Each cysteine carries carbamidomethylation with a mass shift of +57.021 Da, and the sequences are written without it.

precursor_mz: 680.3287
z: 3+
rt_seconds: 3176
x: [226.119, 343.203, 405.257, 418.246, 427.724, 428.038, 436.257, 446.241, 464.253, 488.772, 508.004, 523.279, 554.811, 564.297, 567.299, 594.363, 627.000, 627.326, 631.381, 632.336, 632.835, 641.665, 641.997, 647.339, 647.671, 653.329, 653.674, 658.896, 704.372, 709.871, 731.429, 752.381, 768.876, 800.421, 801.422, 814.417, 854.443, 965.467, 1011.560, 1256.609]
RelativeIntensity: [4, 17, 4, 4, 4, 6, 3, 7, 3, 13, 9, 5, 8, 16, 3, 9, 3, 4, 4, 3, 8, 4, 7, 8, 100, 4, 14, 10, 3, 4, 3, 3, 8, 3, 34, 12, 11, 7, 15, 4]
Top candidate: IER[+6.0201]PGEGS[+79.9663]PMVDNPMR[+6.0201]R[+6.0201] - 90%
Mods: a heavy SILAC label on R3, phosphorylation on S8, a heavy SILAC label on R16 and a heavy SILAC label on R17
Monoisotopic mass: 2037.9624 Da
Error: +0.9 ppm
Source protein: E3 ubiquitin-protein ligase UHRF1 (UHRF1, Q96T88)
Marked peaks: 343.203 y5++ | 800.421 y6+ | 564.297 y9++ | 405.257 b3+ | 627.326 y11-H3PO4++ | 768.876 y14-H3PO4++ | 814.417 b8-H3PO4+ | 1256.609 b12-H3PO4+ | 647.671 p-H3PO4+++

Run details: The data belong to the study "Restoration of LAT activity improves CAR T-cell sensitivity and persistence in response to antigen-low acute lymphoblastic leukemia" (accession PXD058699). The sample comes from Homo sapiens. Sample details: strain: Jurkat (CD22BBz CAR clone) co-incubated with NALM6; material: cells; time: 15 min co-incubation; extract: phosphopeptides (TiO2 and Fe-NTA enrichment); fraction: high pH fraction 11. Digestion of the proteins employed trypsin. The spectra come from Q Exactive HF-X, and fragmentation was by HCD.